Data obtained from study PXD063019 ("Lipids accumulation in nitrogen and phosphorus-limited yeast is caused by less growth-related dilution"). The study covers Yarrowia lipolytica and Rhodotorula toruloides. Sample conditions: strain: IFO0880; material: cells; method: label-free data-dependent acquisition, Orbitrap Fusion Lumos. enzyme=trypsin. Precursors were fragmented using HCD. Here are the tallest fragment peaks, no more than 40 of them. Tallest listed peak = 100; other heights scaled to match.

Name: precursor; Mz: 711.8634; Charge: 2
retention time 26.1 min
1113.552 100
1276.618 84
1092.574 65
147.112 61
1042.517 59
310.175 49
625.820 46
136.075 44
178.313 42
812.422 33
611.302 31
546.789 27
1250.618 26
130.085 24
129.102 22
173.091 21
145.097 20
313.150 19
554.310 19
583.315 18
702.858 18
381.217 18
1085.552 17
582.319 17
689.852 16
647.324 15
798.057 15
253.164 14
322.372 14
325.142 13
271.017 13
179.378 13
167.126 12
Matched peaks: 129.10 -> y1-H2O, 130.09 -> y1-NH3, 136.08 -> Imm-Y, 145.10 -> a2, 147.11 -> y1, 173.09 -> b2, 310.18 -> y2, 313.15 -> b4-H2O, 381.22 -> y3, 546.79 -> y9++, 583.32 -> internal PIRDT, 611.30 -> y5, 625.82 -> y11++, 702.86 -> precursor-H2O++, 812.42 -> b8, 1042.52 -> b10, 1085.55 -> a11, 1092.57 -> y9, 1113.55 -> b11, 1250.62 -> y11, 1276.62 -> b12
Best candidate: TASAPIRDTEAYK (secure)
Modifications: none
Formula: C61H99N17O22
Calculated mass: 1421.7151 Da
Precursor mass error: -2.0 ppm
Intensity explained: 80%
Cleavages seen: 6 of 12
Termini: one end was not made by the enzyme